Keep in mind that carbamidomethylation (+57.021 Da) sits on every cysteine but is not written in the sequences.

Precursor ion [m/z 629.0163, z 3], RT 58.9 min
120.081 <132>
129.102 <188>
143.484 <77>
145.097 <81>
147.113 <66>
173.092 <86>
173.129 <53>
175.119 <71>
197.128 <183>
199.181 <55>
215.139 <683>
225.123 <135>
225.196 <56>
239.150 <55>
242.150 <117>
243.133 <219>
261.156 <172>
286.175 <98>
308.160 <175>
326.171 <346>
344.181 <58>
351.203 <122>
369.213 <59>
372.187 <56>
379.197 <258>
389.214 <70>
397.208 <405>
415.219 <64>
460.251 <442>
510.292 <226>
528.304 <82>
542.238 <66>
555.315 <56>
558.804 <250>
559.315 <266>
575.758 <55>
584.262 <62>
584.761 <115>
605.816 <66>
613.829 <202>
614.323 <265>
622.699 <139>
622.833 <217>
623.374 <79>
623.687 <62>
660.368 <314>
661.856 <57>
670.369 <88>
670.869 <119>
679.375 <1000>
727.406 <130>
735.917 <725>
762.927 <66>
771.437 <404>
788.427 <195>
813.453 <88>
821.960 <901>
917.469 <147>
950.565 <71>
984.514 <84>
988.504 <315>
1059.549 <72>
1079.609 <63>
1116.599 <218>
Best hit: ELTALLQKAEQTVAQNK, 99%
Theoretical neutral mass: 1884.0316 Da
Precursor error: -2.4 ppm
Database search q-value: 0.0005
Protein: Mitotic chromosome and X-chromosome-associated protein mix-1 (mix-1, Q09591)
Protein positions: 808-824
Organism: Caenorhabditis elegans
Observed mass: 1884.027 Da
Order not fixed by the main ion series: E1-L2
Fragment assignments:
147.113 → y1
261.156 → y2
389.214 → y3
460.251 → y4
559.315 → y5
660.368 → y6
788.427 → y7
917.469 → y8
988.504 → y9
1116.599 → y10
558.804 → y10++
622.833 → y11++
679.375 → y12++
735.917 → y13++
771.437 → y14++
821.960 → y15++
243.133 → b2
344.181 → b3
415.219 → b4
528.304 → b5
129.102 → y1-H2O
372.187 → y3-NH3
613.829 → y11-H2O++
614.323 → y11-NH3++
670.369 → y12-H2O++
727.406 → y13-NH3++
762.927 → y14-NH3++
813.453 → y15-NH3++
225.123 → b2-H2O
326.171 → b3-H2O
397.208 → b4-H2O
510.292 → b5-H2O
623.374 → b6-H2O
950.565 → b9-H2O
1079.609 → b10-H2O
215.139 → a2
145.097 → int. TA-CO
173.092 → int. TA
242.150 → int. LQ
286.175 → int. LTA
670.869 → y12-H2O++ isotope

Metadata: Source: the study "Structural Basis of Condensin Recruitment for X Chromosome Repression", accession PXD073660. Sample from Caenorhabditis elegans. Experimental condition: treatment: BS3 cross-linking; dose: 0.5 mM BS3; extract: in-gel trypsin digest of cross-linked bands. Peptides were produced with trypsin as the protease. Spectra from Orbitrap Ascend.